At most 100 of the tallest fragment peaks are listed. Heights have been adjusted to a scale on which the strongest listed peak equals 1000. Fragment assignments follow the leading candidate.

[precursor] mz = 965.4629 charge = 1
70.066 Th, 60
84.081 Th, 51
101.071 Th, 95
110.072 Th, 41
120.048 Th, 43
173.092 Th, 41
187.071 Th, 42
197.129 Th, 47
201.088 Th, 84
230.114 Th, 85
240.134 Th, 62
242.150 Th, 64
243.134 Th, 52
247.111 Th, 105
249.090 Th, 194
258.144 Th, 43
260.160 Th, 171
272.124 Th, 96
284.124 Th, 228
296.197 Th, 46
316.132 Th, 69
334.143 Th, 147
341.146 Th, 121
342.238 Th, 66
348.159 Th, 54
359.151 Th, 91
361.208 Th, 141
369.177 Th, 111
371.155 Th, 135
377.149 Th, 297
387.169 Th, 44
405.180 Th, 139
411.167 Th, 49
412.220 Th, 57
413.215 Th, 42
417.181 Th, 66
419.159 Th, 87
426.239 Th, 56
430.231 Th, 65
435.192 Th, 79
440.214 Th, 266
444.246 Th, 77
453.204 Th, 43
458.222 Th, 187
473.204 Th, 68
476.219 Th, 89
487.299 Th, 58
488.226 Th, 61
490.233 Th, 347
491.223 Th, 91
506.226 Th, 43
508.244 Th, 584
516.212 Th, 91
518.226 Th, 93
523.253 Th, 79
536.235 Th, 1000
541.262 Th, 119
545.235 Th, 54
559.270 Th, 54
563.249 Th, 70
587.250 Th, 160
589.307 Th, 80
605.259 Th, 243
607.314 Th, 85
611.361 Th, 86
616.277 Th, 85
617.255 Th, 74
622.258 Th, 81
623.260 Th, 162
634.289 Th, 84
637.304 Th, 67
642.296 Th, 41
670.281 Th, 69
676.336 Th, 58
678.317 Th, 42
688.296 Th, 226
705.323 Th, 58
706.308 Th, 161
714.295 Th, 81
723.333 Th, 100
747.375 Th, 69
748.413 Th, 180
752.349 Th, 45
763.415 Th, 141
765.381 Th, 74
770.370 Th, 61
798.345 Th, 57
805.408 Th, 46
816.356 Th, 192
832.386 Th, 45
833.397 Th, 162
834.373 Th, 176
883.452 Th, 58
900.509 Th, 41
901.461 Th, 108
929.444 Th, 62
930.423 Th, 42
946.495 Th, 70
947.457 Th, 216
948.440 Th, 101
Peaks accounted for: y2 +QL at 260.160 | y3 +T at 361.208 | y4 +M[Oxidation] at 508.244 | y5 +V at 607.314 | y7 +AS at 765.381 | b2 +AE at 201.088 | b3 +A at 272.124 | b5 +SV at 458.222 | b6 +M[Oxidation] at 605.259 | b7 +T at 706.308 | b8 +Q at 834.373 | y2-H2O at 242.150 | y4-CH4SO at 444.246 | y4-H2O at 490.233 | y5-H2O at 589.307 | y6-H2O at 676.336 | y7-H2O at 747.375 | b4-H2O at 341.146 | b5-H2O at 440.214 | b6-CH4SO at 541.262 | b6-H2O at 587.250 | b7-H2O at 688.296 | b8-CH4SO at 770.370 | b8-H2O at 816.356 | a2 at 173.092 | a5 at 430.231 | a7 at 678.317 | precursor-CH4SO at 901.461 | precursor-H2O at 947.457 | precursor-NH3 at 948.440 | int(ASV-H2O) at 240.134 | int(ASV) at 258.144 | int(SVM[Oxidation]-H2O) at 316.132 | int(SVM[Oxidation]) at 334.143 | int(VM[Oxidation]T) at 348.159 | int(M[Oxidation]TQ) at 377.149 | int(ASVM[Oxidation]) at 405.180 | int(SVM[Oxidation]T) at 435.192 | int(VM[Oxidation]TQ) at 476.219 | Q immonium at 101.071
Sequence: AEASVM[Oxidation]TQL [confident]
Monoisotopic mass: 964.4535 Da
Mass error: +2.2 ppm
Share of listed intensity explained: 50%
Backbone bonds with an ion: 7 of 8
Source protein: Tyrosine-protein kinase CSK (CSK, P41240)
Species: Homo sapiens
Observed mass: 964.456 Da
Stretches of unproven order: A1-E2

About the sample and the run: Taxon: Homo sapiens. The workflow contained no protease digestion step. MS2 spectra: HCD, acquired on Q Exactive.